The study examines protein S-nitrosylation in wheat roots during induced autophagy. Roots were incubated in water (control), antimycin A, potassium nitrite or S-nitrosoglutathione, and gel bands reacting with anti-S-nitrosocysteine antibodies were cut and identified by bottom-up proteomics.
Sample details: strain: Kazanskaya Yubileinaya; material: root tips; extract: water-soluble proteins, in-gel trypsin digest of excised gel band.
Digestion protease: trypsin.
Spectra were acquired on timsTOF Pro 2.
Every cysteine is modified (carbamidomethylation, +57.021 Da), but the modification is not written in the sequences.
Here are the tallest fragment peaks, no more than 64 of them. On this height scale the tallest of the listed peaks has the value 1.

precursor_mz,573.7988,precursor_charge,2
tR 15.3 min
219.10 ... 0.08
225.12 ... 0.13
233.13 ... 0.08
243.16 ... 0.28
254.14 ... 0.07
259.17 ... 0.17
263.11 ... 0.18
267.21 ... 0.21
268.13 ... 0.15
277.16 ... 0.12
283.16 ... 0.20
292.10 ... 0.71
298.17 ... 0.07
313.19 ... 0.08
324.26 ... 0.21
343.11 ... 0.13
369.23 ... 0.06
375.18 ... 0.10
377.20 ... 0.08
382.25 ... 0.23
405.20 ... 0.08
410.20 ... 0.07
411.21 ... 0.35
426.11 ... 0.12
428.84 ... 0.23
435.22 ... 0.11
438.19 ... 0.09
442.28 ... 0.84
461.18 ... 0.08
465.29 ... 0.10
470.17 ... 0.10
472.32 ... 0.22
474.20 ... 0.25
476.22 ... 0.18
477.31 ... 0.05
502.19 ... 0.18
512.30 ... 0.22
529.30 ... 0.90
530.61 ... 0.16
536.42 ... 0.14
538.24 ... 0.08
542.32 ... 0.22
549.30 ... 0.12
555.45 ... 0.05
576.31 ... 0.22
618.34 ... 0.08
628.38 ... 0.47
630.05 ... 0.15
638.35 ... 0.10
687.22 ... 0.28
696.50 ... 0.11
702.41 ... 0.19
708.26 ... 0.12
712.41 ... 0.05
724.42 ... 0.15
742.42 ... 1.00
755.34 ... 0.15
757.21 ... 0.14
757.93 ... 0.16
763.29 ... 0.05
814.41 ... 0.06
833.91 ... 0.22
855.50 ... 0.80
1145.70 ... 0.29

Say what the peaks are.
  742.42 y7
  529.30 y5
  442.28 y4
  855.50 y8
  292.10 b3
  628.38 y6
  502.19 b5-NH3
  724.42 y7-H2O
  298.17 internal-SPI

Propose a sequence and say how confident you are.
SGM[+15.9949]INVSPIGR (very strong, 99%)

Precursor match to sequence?
The theoretical value, m/z 573.8004, yields a relative error of -2.8 ppm.

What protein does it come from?
Phosphomannomutase (PMM, Q1W374), residues 127 to 137; number of other genes with the same peptide: 10.